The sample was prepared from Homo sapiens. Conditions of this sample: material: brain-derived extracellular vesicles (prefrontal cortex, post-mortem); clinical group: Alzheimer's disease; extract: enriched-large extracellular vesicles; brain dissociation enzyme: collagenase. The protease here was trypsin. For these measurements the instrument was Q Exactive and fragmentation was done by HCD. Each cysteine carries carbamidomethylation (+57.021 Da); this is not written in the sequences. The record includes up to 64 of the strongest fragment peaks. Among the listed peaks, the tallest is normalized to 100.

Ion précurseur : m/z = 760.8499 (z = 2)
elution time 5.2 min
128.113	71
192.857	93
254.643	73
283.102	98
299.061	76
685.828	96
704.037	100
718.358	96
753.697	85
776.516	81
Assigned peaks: y5+ at 718.358
Top candidate: FWAWDPEEERR 60%
Observed mass: 1519.685 Da